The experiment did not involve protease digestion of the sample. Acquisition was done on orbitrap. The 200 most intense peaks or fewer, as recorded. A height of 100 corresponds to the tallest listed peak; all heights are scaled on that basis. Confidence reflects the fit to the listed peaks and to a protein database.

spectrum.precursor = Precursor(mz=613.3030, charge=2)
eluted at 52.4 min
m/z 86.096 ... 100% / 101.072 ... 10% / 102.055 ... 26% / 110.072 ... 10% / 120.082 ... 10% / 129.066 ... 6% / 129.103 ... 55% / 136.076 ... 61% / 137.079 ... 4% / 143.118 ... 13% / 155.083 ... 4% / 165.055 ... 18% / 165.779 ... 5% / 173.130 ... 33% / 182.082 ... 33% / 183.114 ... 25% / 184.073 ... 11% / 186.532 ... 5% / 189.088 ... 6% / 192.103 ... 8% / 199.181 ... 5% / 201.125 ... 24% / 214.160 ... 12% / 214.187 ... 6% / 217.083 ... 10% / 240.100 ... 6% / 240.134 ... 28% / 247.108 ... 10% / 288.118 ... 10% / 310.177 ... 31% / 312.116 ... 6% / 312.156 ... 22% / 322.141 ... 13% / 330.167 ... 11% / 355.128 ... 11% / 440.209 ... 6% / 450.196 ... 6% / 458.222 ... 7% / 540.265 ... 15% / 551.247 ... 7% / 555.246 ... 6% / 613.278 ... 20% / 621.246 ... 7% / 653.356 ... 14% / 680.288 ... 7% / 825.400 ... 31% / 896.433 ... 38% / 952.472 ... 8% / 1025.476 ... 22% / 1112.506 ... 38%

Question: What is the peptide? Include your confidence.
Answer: LSEAGDLTEKY
Estimated probability: 0.99

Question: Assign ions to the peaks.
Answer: y1 (182.082), y2 (310.177), y4 (540.265), y5 (653.356), y7 (825.400), y8 (896.433), y9 (1025.476), y10 (1112.506), b2 (201.125), b3 (330.167), b5 (458.222), b2-H2O (183.114), b3-H2O (312.156), b5-H2O (440.209), b6-H2O (555.246), a2 (173.130), internal AG-CO (101.072), internal AG (129.066), internal SE-CO (189.088), internal SE (217.083), internal SEA (288.118), L/I immonium (86.096), E immonium (102.055), Y immonium (136.076), Y immonium M+1 (137.079)

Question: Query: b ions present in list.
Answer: b2, b3 and b5.

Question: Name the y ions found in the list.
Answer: y1, y2, y4, y5, y7, y8, y9 and y10.

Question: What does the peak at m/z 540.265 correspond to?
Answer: The identity of the m/z 540.265 peak is y4: the last 4 residues (TEKY), charge 1+.